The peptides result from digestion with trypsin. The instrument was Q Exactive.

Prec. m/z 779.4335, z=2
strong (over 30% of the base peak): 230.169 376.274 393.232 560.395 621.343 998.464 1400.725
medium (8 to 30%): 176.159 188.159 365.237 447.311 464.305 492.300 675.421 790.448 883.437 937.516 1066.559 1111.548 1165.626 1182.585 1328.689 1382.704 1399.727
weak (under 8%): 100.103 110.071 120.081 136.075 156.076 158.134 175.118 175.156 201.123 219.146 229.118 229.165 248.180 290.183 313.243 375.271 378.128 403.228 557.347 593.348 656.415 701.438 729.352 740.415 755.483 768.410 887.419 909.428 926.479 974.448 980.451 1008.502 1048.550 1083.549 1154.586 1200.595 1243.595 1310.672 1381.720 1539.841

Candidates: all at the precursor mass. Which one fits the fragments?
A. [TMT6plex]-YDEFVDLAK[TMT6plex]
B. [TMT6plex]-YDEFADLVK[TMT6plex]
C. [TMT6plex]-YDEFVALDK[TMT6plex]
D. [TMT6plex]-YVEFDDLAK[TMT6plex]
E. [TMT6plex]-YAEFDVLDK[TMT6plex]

[TMT6plex]-YVEFDDLAK[TMT6plex], option D.

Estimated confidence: almost certain
Peak annotations: 120.081 (Imm-F); 136.075 (Imm-Y); 201.123 (internal VE-CO); 229.118 (internal VE); 230.169 (whole tag); 365.237 (a1+); 376.274 (y1+); 378.128 (internal FDD); 393.232 (b1+); 447.311 (y2+); 464.305 (a2+); 492.300 (b2+); 560.395 (y3+); 593.348 (a3+); 621.343 (b3+); 675.421 (y4+); 740.415 (a4+); 768.410 (b4+); 790.448 (y5+); 883.437 (b5+); 937.516 (y6+); 980.451 (b6-H2O+); 998.464 (b6+); 1048.550 (y7-H2O+); 1066.559 (y7+); 1083.549 (a7+); 1111.548 (b7+); 1154.586 (a8+); 1165.626 (y8+); 1182.585 (b8+)